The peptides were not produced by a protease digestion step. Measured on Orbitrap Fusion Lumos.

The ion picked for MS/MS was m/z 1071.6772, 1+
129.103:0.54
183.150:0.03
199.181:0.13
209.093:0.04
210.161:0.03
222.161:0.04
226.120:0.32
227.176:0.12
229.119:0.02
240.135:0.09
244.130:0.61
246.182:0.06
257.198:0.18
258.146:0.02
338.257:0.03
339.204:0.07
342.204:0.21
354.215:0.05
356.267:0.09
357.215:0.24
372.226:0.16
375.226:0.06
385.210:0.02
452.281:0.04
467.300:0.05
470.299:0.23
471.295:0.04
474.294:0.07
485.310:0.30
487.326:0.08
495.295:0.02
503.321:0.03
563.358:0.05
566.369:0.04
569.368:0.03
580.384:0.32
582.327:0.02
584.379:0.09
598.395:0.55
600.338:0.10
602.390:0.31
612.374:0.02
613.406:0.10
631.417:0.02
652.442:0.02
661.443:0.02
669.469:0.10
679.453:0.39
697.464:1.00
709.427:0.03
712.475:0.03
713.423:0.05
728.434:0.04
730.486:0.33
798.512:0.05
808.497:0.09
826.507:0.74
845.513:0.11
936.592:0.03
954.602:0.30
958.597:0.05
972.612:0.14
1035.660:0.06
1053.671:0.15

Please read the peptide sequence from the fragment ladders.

The precursor at m/z 1071.6772 with charge 1+ has a neutral mass of 1070.670 Da.

y series from the C-terminal end, starting value H2O + H+ (19.018):
y2 246.182: +227.164 = a gap, perhaps K + V
y3 375.226: +129.044 = E
y4 474.294: +99.068 = V
y5 602.390: +128.096 = K
y6 730.486: +128.096 = K
y7 845.513: +115.027 = D
y8 958.597: +113.084 = L/I
Step from the last y ion to MH+: 113.08 = L/I

b series, reading in from the N-terminus, initial value a proton (1.007):
b2 227.176: +226.169 = a mass that would fit L/I + L/I
b3 342.204: +115.028 = D
b4 470.299: +128.095 = K
b5 598.395: +128.096 = K
b6 697.464: +99.069 = V
b7 826.507: +129.043 = E
b8 954.602: +128.095 = K
Step from the last b ion to MH+ less water: 99.06 = V

Assigned peptide ILDKKVEKV, theoretical mass 1070.670 Da. The mass differences alone cannot distinguish L from I.

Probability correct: 99%
Labelled peaks: 199.181 -> a2, 227.176 -> b2, 229.119 -> int(LD), 240.135 -> int(EK-H2O), 244.130 -> int(DK), 246.182 -> y2, 257.198 -> int(KK), 258.146 -> int(EK), 342.204 -> b3, 356.267 -> int(KKV), 357.215 -> y3-H2O, 372.226 -> int(DKK), 375.226 -> y3, 470.299 -> b4, 471.295 -> int(DKKV), 474.294 -> y4, 485.310 -> int(LDKK), 580.384 -> b5-H2O, 584.379 -> y5-H2O, 598.395 -> b5, 602.390 -> y5, 669.469 -> a6, 679.453 -> b6-H2O, 697.464 -> b6, 712.475 -> y6-H2O, 730.486 -> y6, 798.512 -> a7, 808.497 -> b7-H2O, 826.507 -> b7, 845.513 -> y7, 936.592 -> b8-H2O, 954.602 -> b8, 958.597 -> y8, 1053.671 -> p-H2O